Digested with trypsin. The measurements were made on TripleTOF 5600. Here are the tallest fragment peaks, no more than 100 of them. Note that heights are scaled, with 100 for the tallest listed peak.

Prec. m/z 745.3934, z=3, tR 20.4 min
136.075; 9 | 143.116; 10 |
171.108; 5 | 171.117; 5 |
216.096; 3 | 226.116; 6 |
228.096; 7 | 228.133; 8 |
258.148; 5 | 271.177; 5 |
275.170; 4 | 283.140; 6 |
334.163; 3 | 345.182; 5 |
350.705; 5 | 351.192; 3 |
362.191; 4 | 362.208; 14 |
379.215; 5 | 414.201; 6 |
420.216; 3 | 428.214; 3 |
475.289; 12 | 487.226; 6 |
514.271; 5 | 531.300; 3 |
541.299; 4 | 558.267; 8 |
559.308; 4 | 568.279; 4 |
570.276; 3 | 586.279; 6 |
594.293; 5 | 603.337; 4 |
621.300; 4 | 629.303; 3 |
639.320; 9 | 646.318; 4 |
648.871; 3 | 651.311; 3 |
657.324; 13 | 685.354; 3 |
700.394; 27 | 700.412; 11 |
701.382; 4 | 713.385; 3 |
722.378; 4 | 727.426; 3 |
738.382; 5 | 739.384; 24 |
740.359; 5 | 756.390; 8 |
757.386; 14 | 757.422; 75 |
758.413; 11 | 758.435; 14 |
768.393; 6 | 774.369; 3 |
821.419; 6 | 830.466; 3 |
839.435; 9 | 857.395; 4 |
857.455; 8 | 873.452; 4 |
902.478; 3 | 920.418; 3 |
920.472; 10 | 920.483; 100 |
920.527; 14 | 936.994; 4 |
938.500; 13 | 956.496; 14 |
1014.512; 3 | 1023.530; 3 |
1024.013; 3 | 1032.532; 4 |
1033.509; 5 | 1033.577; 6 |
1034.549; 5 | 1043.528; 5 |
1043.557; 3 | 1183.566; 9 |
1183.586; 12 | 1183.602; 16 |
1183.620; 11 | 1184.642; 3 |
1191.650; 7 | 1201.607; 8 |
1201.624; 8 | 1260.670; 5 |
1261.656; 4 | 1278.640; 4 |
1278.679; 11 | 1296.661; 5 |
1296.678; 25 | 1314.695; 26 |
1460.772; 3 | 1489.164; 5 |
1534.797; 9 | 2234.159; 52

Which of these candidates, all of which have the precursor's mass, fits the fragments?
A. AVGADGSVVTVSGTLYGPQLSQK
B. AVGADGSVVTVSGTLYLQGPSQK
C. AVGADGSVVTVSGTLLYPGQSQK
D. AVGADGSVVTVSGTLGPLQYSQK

Answer A: AVGADGSVVTVSGTLYGPQLSQK.

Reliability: 99%
Fragment assignments: imm. Y 136.075; a2 143.116; b3 228.133; y2-NH3 258.148; y2 275.170; internal-GPQ 283.140; y3-NH3 345.182; y6^2+ 350.705; y3 362.208; y7^2+ 379.215; b5 414.201; y4 475.289; y10-NH3^2+ 559.308; y5 603.337; b8-H2O 639.320; b8 657.324; y6 700.394; b9-H2O 738.382; p-H2O^3+ 739.384; b9 756.390; y7 757.422; y16-NH3^2+ 830.466; b10-H2O 839.435; y8-H2O 902.478; y8 920.483; b11-H2O 938.500; b11 956.496; y21-H2O^2+ 1023.530; y21-NH3^2+ 1024.013; y21^2+ 1032.532; y9 1033.577; b12 1043.528; b14-H2O 1183.602; y11 1191.650; b14 1201.607; y12-H2O 1260.670; y12-NH3 1261.656; y12 1278.679; b15-H2O 1296.678; b15 1314.695; y14-H2O 1460.772; b17 1534.797; p 2234.159